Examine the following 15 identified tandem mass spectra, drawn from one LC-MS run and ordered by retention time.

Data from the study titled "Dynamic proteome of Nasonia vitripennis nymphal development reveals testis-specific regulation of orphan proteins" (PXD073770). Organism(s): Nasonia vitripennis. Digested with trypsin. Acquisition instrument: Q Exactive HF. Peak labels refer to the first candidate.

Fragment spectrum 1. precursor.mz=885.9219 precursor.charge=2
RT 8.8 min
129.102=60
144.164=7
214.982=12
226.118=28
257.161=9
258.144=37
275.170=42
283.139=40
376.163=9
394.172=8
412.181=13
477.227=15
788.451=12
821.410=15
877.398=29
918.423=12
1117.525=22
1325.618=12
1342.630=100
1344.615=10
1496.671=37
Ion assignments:
y2 +QK: 275.17
y4 +SD: 477.23
y8: 918.42
y10 +AQ: 1117.53
y12 +PQ: 1342.63
y15++ +GNK: 821.41
b14: 1496.67
y1-H2O: 129.10
y2-H2O: 257.16
y2-NH3: 258.14
y12-NH3: 1325.62
b4-NH3: 412.18
precursor-NH3++: 877.40
PQ internal: 226.12
Candidate: [Acetyl]-SGNKPQAQQQNASDQK, 0.90

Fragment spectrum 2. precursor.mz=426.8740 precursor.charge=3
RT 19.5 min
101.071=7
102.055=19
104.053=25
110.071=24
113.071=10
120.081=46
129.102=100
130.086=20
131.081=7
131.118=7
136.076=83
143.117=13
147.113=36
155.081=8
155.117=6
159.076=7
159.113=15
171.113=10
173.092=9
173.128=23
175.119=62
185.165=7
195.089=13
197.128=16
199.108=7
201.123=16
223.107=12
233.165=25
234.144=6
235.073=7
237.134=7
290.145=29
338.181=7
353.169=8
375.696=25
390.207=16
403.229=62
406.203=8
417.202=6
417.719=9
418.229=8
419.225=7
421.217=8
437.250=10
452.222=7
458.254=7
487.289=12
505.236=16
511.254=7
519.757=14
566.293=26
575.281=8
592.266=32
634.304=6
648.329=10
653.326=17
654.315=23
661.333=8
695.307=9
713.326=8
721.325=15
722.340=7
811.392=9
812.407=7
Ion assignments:
y1 +R: 175.12
y2 +D: 290.15
y3 +I: 403.23
y4 +Y: 566.29
y5 +S: 653.33
b2 +GT: 159.08
b5 +GHV: 452.22
b8 +SSS: 713.33
y6-H2O: 722.34
b8-H2O: 695.31
a2: 131.08
imm H: 110.07
imm Y: 136.08
Candidate: GTGHVSSSYIDR, 0.99

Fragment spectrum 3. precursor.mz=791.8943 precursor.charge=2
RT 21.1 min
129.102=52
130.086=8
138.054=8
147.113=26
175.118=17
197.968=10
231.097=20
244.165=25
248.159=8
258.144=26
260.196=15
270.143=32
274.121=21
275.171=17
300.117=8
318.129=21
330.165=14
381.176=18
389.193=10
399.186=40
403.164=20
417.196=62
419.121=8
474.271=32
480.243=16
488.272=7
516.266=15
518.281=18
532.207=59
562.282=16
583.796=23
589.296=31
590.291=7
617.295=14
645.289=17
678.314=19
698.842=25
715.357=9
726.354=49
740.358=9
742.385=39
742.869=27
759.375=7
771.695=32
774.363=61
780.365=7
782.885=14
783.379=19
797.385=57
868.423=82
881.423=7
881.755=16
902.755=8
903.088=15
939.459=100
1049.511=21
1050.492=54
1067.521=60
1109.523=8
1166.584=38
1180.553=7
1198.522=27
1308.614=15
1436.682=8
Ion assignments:
y1 +K: 147.11
y2 +Q: 275.17
y4 +AQ: 474.27
y5 +D: 589.30
y6 +H: 726.35
y7 +A: 797.39
y8 +A: 868.42
y9 +A: 939.46
y10 +Q: 1067.52
y11 +V: 1166.58
y11++: 583.80
y13++ +TE: 698.84
b4: 417.20
b5 +V: 516.27
b7 +QA: 715.36
b11: 1109.52
b12 +A: 1180.55
b13 +Q: 1308.61
b14 +Q: 1436.68
y1-H2O: 129.10
y1-NH3: 130.09
y2-NH3: 258.14
y7-NH3: 780.37
y10-H2O: 1049.51
y10-NH3: 1050.49
b3-H2O: 270.14
b4-H2O: 399.19
a5: 488.27
precursor-H2O++: 782.89
precursor-NH3++: 783.38
TE internal: 231.10
STE-H2O internal: 300.12
STE internal: 318.13
TEV internal: 330.17
Candidate: VSTEVQAAAHDAQQK, 0.99

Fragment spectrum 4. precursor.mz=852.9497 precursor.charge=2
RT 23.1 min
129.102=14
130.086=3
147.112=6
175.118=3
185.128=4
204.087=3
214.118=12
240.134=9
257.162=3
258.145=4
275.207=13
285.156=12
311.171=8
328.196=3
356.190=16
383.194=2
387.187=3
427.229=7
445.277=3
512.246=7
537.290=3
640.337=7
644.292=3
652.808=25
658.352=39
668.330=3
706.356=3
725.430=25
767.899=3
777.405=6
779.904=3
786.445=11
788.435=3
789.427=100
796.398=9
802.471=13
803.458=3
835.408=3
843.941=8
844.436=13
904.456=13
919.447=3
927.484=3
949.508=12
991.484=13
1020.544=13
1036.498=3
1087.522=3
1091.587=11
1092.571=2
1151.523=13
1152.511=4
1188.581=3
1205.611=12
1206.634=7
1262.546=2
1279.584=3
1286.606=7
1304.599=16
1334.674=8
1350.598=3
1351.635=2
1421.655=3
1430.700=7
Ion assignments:
y1 +K: 147.11
y2 +K: 275.21
y7: 658.35
y8 +K: 786.45
y9 +Y: 949.51
y10 +A: 1020.54
y11 +A: 1091.59
y12 +N: 1205.61
y13 +E: 1334.67
y15++ +SL: 767.90
y16++ +G: 796.40
b3 +IGS: 258.15
b9: 919.45
b15: 1430.70
b16++ +K: 779.90
y1-H2O: 129.10
y1-NH3: 130.09
y7-H2O: 640.34
y11-H2O++: 537.29
y12-NH3: 1188.58
b3-H2O: 240.13
b7-NH3: 668.33
precursor-H2O++: 843.94
precursor-NH3++: 844.44
GSLE internal: 387.19
PGGGDK internal: 512.25
Candidate: IGSLENAAYKPGGGDKK, 0.99

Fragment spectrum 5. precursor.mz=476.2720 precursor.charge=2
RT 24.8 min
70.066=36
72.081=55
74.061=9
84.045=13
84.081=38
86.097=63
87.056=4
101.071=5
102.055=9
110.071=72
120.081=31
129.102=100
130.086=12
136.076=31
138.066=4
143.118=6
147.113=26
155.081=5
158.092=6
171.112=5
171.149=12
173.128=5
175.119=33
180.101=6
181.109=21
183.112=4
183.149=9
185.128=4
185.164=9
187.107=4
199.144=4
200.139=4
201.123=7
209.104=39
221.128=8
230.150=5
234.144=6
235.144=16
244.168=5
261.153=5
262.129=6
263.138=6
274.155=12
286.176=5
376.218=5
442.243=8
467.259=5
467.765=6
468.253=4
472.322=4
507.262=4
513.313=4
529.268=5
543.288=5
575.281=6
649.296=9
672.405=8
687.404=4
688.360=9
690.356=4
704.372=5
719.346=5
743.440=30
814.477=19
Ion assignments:
y1 +R: 175.12
y4 +LAL: 472.32
y6 +AE: 672.41
y7 +A: 743.44
y8 +A: 814.48
b2 +HA: 209.10
y1-NH3: 158.09
b3-H2O: 262.13
a2: 181.11
imm E-H2O: 84.05
imm L/I: 86.10
imm E: 102.06
imm H: 110.07
Candidate: HAAAELALR, 0.99

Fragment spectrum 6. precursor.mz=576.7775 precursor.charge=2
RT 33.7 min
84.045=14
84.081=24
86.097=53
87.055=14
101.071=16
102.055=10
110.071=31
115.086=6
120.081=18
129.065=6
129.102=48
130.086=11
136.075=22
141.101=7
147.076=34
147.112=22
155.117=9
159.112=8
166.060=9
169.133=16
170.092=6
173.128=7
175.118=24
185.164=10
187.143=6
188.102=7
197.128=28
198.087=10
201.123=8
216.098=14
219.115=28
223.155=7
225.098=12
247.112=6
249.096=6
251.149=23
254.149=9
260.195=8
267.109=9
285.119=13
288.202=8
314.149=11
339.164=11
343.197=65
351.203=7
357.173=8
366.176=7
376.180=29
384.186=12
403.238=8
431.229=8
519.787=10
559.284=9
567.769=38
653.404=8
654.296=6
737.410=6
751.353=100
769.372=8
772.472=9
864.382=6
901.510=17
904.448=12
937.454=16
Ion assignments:
y1 +R: 175.12
y5: 654.30
y6 +P: 751.35
y6++: 376.18
y8 +SV: 937.45
b2 +QS: 216.10
b2-H2O: 198.09
b3-H2O: 285.12
b4-H2O: 384.19
a1: 101.07
a2: 188.10
precursor-H2O++: 567.77
imm Q-NH3: 84.05
imm F: 120.08
Candidate: QSSVPC[Carbamidomethyl]TAFR, 0.90

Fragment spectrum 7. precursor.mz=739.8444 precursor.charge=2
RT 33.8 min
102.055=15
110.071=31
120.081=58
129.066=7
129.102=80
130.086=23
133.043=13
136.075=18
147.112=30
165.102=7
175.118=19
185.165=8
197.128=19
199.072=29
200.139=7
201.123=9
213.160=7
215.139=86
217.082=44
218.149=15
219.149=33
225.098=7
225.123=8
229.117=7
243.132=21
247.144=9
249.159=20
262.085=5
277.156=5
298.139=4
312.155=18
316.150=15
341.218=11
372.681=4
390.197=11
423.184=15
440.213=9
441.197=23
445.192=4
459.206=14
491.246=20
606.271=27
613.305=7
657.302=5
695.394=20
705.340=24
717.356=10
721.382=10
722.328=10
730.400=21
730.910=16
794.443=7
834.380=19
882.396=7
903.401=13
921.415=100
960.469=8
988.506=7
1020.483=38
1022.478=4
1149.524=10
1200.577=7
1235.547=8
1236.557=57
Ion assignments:
y1 +K: 147.11
y3 +NE: 390.20
y4 +T: 491.25
y5 +D: 606.27
y6 +V: 705.34
y7 +E: 834.38
y8 +S: 921.42
y9 +V: 1020.48
y10 +E: 1149.52
y11 +S: 1236.56
b2 +EI: 243.13
b4 +SE: 459.21
y1-H2O: 129.10
y1-NH3: 130.09
y8-H2O: 903.40
b2-H2O: 225.12
b3-H2O: 312.16
b4-H2O: 441.20
a1: 102.06
a2: 215.14
SE-H2O internal: 199.07
IS internal: 201.12
SE internal: 217.08
EV internal: 229.12
SEV-H2O internal: 298.14
SEV internal: 316.15
EVSE internal: 445.19
Candidate: EISEVSEVDTNEK, 0.99

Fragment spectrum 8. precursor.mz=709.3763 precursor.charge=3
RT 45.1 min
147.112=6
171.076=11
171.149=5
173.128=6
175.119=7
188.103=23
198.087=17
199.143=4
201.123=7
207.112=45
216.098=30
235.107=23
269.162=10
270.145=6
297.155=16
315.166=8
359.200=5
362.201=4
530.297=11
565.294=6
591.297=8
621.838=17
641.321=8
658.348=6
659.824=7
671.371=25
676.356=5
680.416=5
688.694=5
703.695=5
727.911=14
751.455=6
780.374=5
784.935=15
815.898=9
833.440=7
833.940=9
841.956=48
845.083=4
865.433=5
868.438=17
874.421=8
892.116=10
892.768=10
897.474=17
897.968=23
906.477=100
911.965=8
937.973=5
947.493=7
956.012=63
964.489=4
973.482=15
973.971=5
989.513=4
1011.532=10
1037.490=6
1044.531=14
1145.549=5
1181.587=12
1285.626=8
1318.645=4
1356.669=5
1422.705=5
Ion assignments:
y1 +R: 175.12
y3 +PS: 359.20
y9++: 565.29
y10++ +L: 621.84
y11++ +V: 671.37
y12++ +L: 727.91
y13++ +N: 784.94
y14++ +N: 841.96
y15++ +E: 906.48
y16++ +V: 956.01
b2 +NT: 216.10
b3 +V: 315.17
y14-NH3++: 833.44
y15-H2O++: 897.47
y15-NH3++: 897.97
y16-NH3++: 947.49
b2-H2O: 198.09
b3-H2O: 297.16
a2: 188.10
precursor-NH3+++: 703.70
TV-CO internal: 173.13
TV internal: 201.12
y14-NH3++ isotope: 833.94
Candidate: NTVENNLVLYHISNRPSR, 0.99

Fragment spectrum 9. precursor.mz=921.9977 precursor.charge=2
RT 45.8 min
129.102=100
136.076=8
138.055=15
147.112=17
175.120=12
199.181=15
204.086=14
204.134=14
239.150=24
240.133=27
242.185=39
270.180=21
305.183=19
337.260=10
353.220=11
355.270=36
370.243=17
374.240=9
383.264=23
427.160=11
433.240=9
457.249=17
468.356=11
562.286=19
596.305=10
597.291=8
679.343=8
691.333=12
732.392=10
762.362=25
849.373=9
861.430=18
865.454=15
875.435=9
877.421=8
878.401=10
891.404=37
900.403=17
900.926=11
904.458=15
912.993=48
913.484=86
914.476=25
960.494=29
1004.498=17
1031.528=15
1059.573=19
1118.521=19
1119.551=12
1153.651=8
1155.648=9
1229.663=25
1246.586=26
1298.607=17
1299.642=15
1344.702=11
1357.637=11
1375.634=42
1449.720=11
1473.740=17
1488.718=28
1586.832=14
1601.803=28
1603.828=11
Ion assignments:
y1 +K: 147.11
y2 +G: 204.13
y3 +T: 305.18
y4 +Q: 433.24
y5 +E: 562.29
y6 +E: 691.33
y7 +A: 762.36
y8 +E: 891.40
y9 +I: 1004.50
y10 +N: 1118.52
y11 +Q: 1246.59
y12 +E: 1375.63
y13 +I: 1488.72
y14 +L: 1601.80
y15++ +K: 865.45
b2 +LK: 242.19
b3 +L: 355.27
b4 +I: 468.36
y1-H2O: 129.10
y12-H2O: 1357.64
b3-H2O: 337.26
precursor-H2O++: 912.99
precursor-NH3++: 913.48
Candidate: LKLIEQNIEAEEQTGK, 0.99

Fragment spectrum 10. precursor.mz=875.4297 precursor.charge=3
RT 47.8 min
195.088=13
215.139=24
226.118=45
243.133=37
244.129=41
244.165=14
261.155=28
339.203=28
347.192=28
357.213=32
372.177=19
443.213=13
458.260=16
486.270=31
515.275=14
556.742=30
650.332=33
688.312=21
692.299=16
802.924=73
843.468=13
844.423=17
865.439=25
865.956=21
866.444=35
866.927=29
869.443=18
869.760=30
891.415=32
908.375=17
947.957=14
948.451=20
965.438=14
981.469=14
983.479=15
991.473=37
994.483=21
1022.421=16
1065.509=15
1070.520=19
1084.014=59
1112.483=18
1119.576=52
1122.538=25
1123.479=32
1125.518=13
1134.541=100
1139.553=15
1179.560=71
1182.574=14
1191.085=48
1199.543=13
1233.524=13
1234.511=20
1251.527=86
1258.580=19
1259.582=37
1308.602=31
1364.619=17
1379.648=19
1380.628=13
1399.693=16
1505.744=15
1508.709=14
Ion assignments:
y3 +AEK: 347.19
y6 +PED: 688.31
y7 +R: 844.42
y8 +H: 981.47
y10 +NY: 1258.58
y15++: 891.42
y16++ +L: 947.96
y17++ +S: 991.47
y19++ +GQ: 1084.01
y20++ +T: 1134.54
y21++ +L: 1191.09
b2 +DK: 244.13
b3 +L: 357.21
b4 +T: 458.26
b20++: 1139.55
y21-NH3++: 1182.57
b2-H2O: 226.12
b3-H2O: 339.20
precursor-NH3+++: 869.76
y16++ isotope: 948.45
Candidate: DKLTGQSLGYGFVNYHRPEDAEK, 0.99
Probable second peptide in the scan: LEEAEGGAESQFEINK, 2+, precursor 875.91. Ions: b2 243.13, y2 261.16, b3 372.18, b4 443.21, y7 865.44, y8 994.48, y10 1122.54, y11 1179.56, y12 1308.60, y13 1379.65

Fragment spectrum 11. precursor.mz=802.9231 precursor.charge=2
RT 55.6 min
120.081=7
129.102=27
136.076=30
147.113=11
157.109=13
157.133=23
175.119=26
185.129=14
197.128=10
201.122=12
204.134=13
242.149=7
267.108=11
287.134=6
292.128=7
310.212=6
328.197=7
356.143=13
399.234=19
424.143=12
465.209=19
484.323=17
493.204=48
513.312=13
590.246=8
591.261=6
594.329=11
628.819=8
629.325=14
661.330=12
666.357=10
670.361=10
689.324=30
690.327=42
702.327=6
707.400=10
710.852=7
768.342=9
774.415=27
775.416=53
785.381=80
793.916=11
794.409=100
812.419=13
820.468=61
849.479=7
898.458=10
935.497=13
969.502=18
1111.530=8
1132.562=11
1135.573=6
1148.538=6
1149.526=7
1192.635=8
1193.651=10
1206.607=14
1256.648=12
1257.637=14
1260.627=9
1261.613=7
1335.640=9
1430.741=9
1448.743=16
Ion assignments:
y1 +R: 175.12
y7: 820.47
y8 +D: 935.50
y10 +AE: 1135.57
y11 +A: 1206.61
y12 +E: 1335.64
y13 +I: 1448.74
b3 +RIE: 399.23
b6 +AAE: 670.36
b7 +D: 785.38
b8 +I: 898.46
b9 +A: 969.50
b10 +Y: 1132.56
b11 +Q: 1260.63
b13 +LG: 1430.74
y1-H2O: 157.11
y3-NH3: 328.20
b7-NH3: 768.34
precursor-H2O++: 793.92
precursor-NH3++: 794.41
IA-CO internal: 157.13
IA internal: 185.13
QL internal: 242.15
YQ internal: 292.13
imm Y: 136.08
Candidate: RIEAAEDIAYQLGR, 0.99

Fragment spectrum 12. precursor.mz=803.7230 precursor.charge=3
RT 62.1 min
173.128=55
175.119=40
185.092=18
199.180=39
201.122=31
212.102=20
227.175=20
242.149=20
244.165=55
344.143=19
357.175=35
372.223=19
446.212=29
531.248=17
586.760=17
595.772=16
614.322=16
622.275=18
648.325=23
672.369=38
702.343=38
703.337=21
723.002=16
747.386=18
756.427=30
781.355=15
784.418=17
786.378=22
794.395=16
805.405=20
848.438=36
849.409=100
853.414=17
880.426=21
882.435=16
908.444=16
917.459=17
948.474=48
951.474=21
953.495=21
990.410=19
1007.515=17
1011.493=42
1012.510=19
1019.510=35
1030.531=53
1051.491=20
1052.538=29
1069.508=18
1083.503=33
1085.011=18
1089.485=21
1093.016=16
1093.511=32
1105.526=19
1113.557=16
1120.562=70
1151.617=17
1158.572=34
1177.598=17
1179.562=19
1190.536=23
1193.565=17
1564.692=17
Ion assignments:
y2 +PK: 244.17
y4 +GA: 372.22
y7 +NTD: 702.34
y8 +F: 849.41
y9 +V: 948.47
y10 +A: 1019.51
y11 +T: 1120.56
b2 +SL: 201.12
b10: 1190.54
b10++: 595.77
b20++: 1083.50
b10-H2O++: 586.76
a2: 173.13
Candidate: SLPNEEKDNYVTAVFNTDGAPK, 0.90

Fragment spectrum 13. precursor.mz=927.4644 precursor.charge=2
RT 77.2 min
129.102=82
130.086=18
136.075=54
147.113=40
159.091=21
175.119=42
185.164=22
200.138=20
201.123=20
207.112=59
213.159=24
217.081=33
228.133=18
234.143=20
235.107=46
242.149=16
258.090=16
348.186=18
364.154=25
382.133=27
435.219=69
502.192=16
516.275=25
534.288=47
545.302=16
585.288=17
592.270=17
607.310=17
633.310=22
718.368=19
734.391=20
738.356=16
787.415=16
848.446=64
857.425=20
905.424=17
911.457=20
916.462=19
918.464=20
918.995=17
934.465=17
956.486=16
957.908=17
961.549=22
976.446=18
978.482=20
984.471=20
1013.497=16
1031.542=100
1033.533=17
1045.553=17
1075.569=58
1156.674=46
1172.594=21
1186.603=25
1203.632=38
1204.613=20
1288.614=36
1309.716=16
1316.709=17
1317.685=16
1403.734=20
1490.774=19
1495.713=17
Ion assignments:
y1 +K: 147.11
y2 +S: 234.14
y3 +N: 348.19
y4 +S: 435.22
y5 +V: 534.29
y7 +SI: 734.39
y8 +N: 848.45
y10 +NI: 1075.57
y11 +Q: 1203.63
y12 +L: 1316.71
y13 +S: 1403.73
y14 +S: 1490.77
b2 +SF: 235.11
b3 +E: 364.15
y1-H2O: 129.10
y1-NH3: 130.09
y5-H2O: 516.28
y11-NH3: 1186.60
a2: 207.11
precursor-H2O++: 918.46
Candidate: SFESSLQNINSIVSNSK, 0.99

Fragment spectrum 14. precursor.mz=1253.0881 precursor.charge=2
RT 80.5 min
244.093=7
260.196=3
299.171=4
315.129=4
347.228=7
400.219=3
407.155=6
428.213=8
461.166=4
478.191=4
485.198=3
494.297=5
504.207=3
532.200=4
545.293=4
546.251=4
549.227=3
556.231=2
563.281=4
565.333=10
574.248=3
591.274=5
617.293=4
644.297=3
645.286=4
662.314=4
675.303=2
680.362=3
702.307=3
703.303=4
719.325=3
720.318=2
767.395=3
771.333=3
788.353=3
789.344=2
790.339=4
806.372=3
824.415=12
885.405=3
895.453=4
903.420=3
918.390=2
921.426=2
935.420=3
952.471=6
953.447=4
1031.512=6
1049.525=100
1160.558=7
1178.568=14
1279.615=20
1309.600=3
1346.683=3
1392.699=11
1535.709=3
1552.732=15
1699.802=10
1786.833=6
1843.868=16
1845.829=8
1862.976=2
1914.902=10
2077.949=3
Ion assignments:
y2 +LK: 260.20
y3 +S: 347.23
y4 +F: 494.30
y5 +A: 565.33
y6 +D: 680.36
y7 +S: 767.40
y8 +G: 824.42
y9 +A: 895.45
y10 +G: 952.47
y11 +P: 1049.53
y12 +E: 1178.57
y13 +T: 1279.62
y14 +L: 1392.70
y15 +C[Carbamidomethyl]: 1552.73
y16 +F: 1699.80
y17 +S: 1786.83
y18 +G: 1843.87
y19 +A: 1914.90
y20 +Y: 2077.95
b3 +LAN: 299.17
b4 +E: 428.21
b5 +Y: 591.27
b6 +A: 662.31
b8 +GS: 806.37
y11-H2O: 1031.51
y12-H2O: 1160.56
y17-NH3++: 885.41
b5-NH3: 574.25
b6-H2O: 644.30
b6-NH3: 645.29
b7-NH3: 702.31
b8-H2O: 788.35
b8-NH3: 789.34
b9-H2O: 935.42
a4: 400.22
a5: 563.28
NE internal: 244.09
ANE internal: 315.13
NEY internal: 407.16
ANEY internal: 478.19
PGAGSD internal: 485.20
Candidate: LANEYAGSFC[Carbamidomethyl]LTEPGAGSDAFSLK, 0.99

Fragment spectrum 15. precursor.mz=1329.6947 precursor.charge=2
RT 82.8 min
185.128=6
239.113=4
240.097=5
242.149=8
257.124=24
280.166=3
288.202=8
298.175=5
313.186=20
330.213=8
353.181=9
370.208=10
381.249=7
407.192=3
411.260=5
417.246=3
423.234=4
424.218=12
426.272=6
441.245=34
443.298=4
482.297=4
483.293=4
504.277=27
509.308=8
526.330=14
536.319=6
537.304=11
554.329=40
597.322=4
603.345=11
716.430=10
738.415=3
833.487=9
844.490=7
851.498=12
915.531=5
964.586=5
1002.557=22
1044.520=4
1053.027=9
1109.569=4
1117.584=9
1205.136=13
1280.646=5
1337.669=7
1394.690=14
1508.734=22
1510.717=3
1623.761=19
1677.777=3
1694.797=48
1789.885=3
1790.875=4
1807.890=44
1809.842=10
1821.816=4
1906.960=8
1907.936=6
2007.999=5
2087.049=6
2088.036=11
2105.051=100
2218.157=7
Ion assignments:
y2 +LR: 288.20
y3 +E: 417.25
y4 +S: 504.28
y5 +V: 603.35
y6 +L: 716.43
y7 +Q: 844.49
y8 +A: 915.53
y9 +S: 1002.56
y10 +D: 1117.58
y11 +Y: 1280.65
y12 +G: 1337.67
y13 +G: 1394.69
y14 +N: 1508.73
y15 +D: 1623.76
y16 +A: 1694.80
y17 +I: 1807.89
y18 +V: 1906.96
y19 +T: 2008.00
y20 +P: 2105.05
y20++: 1053.03
y21++ +L: 1109.57
b2 +AL: 185.13
b3 +Q: 313.19
b4 +Q: 441.25
b5 +L: 554.33
b8 +PTV: 851.50
b9 +I: 964.59
y16-NH3: 1677.78
y17-H2O: 1789.89
y20-H2O: 2087.05
y20-NH3: 2088.04
y20-NH3++: 1044.52
b4-H2O: 423.23
b4-NH3: 424.22
b5-H2O: 536.32
b5-NH3: 537.30
b8-H2O: 833.49
a5: 526.33
LQ internal: 242.15
QQ internal: 257.12
PTV-H2O internal: 280.17
PTV internal: 298.18
LQQ internal: 370.21
LPTV internal: 411.26
PTVIA internal: 482.30
LQQL internal: 483.29
PTVIAD internal: 597.32
y17-H2O isotope: 1790.88
Candidate: ALQQLPTVIADNGGYDSAQLVSELR, 0.99